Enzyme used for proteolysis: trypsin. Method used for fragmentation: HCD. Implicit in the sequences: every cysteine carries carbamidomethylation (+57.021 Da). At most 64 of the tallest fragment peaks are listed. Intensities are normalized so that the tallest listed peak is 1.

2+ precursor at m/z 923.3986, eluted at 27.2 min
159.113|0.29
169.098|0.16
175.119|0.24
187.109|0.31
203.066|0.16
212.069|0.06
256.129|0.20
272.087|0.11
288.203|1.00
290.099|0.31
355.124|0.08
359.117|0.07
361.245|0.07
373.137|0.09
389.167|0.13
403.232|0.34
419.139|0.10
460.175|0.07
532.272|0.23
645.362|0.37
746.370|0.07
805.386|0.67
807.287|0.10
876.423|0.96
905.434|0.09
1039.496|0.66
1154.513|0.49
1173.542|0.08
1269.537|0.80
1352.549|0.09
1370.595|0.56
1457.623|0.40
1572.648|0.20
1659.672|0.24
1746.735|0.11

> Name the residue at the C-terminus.
Arginine, written R.

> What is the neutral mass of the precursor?
Result 1844.783 Da; calc: (m/z − 1.00728) × 2.

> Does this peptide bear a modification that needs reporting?
The answer is no.

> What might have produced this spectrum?
VSSDSTDDYACLEDIR (firm)

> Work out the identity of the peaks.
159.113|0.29 a2
169.098|0.16 b2-H2O
175.119|0.24 y1
187.109|0.31 b2
203.066|0.16 internal SD
212.069|0.06 none
256.129|0.20 b3-H2O
272.087|0.11 internal SSD-H2O
288.203|1.00 y2
290.099|0.31 internal SSD
355.124|0.08 none
359.117|0.07 none
361.245|0.07 none
373.137|0.09 none
389.167|0.13 b4
403.232|0.34 y3
419.139|0.10 internal DSTD
460.175|0.07 none
532.272|0.23 y4
645.362|0.37 y5
746.370|0.07 none
805.386|0.67 y6
807.287|0.10 b8
876.423|0.96 y7
905.434|0.09 none
1039.496|0.66 y8
1154.513|0.49 y9
1173.542|0.08 none
1269.537|0.80 y10
1352.549|0.09 none
1370.595|0.56 y11
1457.623|0.40 y12
1572.648|0.20 y13
1659.672|0.24 y14
1746.735|0.11 y15

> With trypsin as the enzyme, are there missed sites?
Count: 0.

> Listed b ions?
b2, b4 and b8.

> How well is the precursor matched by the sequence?
Referenced to the computed m/z of 923.3940, the error is +5.0 ppm.

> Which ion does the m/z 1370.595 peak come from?
You are looking at y11 at m/z 1370.595, which corresponds to the last 11 residues (TDDYACLEDIR), charge 1+.